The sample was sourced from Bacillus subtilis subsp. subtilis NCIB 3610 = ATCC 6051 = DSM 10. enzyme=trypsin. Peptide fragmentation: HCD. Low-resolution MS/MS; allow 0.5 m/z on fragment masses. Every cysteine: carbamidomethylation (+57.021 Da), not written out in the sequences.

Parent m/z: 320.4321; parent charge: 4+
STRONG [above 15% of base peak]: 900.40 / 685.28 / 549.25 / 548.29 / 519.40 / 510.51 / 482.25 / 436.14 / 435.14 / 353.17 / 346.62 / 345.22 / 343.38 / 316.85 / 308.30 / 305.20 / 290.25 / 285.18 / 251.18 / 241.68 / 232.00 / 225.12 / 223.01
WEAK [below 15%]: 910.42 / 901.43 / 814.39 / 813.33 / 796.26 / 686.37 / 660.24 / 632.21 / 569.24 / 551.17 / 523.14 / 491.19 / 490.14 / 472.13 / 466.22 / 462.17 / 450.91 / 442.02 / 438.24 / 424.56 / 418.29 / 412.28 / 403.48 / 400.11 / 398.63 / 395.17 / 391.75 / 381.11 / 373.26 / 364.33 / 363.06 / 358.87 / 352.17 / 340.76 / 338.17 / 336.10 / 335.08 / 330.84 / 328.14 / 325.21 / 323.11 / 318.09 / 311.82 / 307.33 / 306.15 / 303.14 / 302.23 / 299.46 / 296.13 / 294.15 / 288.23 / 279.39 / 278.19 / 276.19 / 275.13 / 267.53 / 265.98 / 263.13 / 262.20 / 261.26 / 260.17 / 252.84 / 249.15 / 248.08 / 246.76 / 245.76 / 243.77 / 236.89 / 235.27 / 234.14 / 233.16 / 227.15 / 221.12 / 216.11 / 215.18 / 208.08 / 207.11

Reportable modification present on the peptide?
Nope.

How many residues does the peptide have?
Peptide length = 11 residues.

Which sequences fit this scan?
AGIHSQHLLFR (90%)

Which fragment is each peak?
435.14	y3
548.29	y4
685.28	y5
343.38	y5++
813.33	y6
900.40	y7
450.91	y7++
519.40	y8++
346.62	y8+++
466.22	b5
436.14	y3 M+1
549.25	y4 M+1
686.37	y5 M+1
814.39	y6 M+1
901.43	y7 M+1

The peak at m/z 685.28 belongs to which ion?
The peak at m/z 685.28 is assigned to y5, which represents the last 5 residues (HLLFR), charge 1+.